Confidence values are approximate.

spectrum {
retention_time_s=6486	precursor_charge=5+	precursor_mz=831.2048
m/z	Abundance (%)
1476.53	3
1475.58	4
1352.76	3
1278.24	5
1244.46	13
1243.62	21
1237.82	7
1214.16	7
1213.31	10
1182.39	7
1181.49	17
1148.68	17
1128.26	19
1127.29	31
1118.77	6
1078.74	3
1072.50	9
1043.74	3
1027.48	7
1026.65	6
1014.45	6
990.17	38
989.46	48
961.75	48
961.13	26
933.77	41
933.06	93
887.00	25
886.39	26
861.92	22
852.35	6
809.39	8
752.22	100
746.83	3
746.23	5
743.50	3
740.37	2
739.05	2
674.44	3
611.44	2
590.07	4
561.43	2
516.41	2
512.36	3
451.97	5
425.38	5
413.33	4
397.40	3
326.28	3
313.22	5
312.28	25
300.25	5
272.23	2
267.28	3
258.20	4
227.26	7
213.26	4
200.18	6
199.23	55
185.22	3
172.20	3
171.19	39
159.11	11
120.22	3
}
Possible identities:
1) VVLLWVNNHFNDFEGDPAMTRFLEEFENNLEREK (0.90)
Interpreted peaks:
* 120.22 = imm F
* 159.11 = imm W
* 171.19 = a2+
* 199.23 = b2+
* 258.20 = y2-H2O+
* 312.28 = b3+
* 425.38 = b4+
* 451.97 = y7++
* 516.41 = y8++
* 561.43 = y4+
* 611.44 = b5+
* 674.44 = y5+
* 809.39 = y20+++
* 990.17 = b17-H2O++
* 1014.45 = y8-NH3+
* 1072.50 = y26+++
* 1078.74 = y17++
* 1127.29 = y18++
* 1148.68 = y28+++
* 1181.49 = y29+++
* 1213.31 = y20++
* 1243.62 = y30+++

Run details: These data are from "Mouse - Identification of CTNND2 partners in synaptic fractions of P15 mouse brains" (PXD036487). The sample was taken from Mus musculus. The protease here was trypsin. Instrument: Orbitrap Fusion, HCD. MS2 resolution: low (0.5 m/z tolerance).